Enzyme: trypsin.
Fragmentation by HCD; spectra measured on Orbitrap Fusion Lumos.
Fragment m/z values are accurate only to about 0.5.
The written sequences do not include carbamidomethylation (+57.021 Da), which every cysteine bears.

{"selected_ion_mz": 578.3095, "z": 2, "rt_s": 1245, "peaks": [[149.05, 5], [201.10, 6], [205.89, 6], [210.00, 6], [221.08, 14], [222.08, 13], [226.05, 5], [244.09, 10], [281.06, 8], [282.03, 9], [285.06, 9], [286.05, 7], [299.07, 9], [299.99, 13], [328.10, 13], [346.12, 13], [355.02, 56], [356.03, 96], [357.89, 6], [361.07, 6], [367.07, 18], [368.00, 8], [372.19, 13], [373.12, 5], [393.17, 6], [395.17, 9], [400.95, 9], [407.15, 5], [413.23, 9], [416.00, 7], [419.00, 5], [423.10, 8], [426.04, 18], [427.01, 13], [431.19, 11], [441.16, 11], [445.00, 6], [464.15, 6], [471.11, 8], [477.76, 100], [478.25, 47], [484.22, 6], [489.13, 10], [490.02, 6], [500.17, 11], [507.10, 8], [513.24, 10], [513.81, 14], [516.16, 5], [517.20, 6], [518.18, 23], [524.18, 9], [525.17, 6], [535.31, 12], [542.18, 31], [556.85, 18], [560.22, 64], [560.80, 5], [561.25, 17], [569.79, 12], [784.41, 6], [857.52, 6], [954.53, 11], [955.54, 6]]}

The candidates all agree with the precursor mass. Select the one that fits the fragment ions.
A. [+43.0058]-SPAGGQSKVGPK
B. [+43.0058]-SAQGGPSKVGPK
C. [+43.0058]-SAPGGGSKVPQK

(C)

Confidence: 85%
Fragment ions: 477.76 (y10^2+), 356.03 (b4), 328.10 (a4), 372.19 (y3), 954.53 (y10), 441.16 (b10^2+), 513.24 (y11^2+), 299.07 (b3), 400.95 (y8^2+), 395.17 (b5-18), 413.23 (b5), 471.11 (y4), 281.06 (b3-18), 857.52 (y9), 955.54 (y10 iso1), 784.41 (b9)